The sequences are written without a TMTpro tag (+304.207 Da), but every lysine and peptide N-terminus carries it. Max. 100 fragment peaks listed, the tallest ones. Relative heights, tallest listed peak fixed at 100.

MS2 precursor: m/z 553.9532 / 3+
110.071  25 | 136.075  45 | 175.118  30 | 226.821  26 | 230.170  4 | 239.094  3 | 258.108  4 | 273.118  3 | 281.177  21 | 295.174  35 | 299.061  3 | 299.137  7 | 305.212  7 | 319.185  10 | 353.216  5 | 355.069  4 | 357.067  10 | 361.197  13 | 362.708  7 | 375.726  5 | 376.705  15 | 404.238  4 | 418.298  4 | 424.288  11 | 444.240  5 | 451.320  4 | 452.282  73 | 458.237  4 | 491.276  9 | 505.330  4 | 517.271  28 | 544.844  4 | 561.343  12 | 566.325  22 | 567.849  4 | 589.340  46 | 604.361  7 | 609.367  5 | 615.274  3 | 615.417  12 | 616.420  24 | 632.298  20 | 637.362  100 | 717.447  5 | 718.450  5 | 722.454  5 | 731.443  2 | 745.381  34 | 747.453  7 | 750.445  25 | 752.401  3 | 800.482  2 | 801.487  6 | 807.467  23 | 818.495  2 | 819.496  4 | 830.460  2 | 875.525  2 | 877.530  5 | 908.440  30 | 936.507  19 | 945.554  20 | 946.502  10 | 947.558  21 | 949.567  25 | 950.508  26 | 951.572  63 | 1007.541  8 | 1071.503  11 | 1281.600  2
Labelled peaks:
110.07	imm H
136.08	imm Y
175.12	y1
273.12	y2-NH3
295.17	b2 2+
305.21	whole tag
376.71	b3 2+
424.29	a1
452.28	b1
458.24	b4 2+
517.27	y4
561.34	a2
589.34	b2
615.27	y5-NH3
632.30	y5
745.38	y6
752.40	b3
908.44	y7
1071.50	y8
Plausible peptides:
1) FHYYLDLNDR (prob. 0.99)
Modifications: only the fixed ones
Formula: C71[13C]7H111N17[15N]2O21
Share of listed intensity explained: 41%
Backbone bonds with an ion: 7 of 9
Order not shown by the fragments: L7-D9
Looks chimeric with: ADLLTLR [z=2] - b2 491.28, b3 604.36, y5 615.42, b4 717.45, b5 818.50

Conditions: Protease used: trypsin. What were the spectra measured on? Orbitrap Fusion Lumos.